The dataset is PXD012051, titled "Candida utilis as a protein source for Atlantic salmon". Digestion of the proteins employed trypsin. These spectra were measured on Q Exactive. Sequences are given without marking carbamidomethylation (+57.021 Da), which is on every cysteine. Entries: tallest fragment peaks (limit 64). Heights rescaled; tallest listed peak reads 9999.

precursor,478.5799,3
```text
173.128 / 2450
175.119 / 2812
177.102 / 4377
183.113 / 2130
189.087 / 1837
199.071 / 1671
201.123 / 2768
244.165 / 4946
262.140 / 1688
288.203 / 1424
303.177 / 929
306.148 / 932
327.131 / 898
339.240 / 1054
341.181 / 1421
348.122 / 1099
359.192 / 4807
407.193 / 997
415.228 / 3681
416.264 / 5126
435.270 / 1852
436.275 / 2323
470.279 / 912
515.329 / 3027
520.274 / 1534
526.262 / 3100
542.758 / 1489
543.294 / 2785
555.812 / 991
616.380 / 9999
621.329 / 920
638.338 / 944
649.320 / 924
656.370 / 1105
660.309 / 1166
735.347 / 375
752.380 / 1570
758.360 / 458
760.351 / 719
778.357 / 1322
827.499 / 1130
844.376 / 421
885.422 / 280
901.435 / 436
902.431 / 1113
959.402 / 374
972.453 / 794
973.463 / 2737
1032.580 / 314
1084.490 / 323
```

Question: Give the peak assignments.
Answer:
y2 244.165
y3-NH3 341.181
b3 407.193
y4 415.228
b4 520.274
y5-NH3 526.262
y5 543.294
b5 649.320
y6 656.370
b6-H2O 760.351
b6 778.357

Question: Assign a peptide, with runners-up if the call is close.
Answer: {"KDYIEELQGNPK": "99%"}

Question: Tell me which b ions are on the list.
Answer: b3, b4, b5 and b6.

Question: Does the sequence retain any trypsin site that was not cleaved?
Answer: missed=1; after K1.

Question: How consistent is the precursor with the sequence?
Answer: Computed m/z 478.5805, giving -1.4 ppm error.

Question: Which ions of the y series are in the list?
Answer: y2, y4, y5 and y6.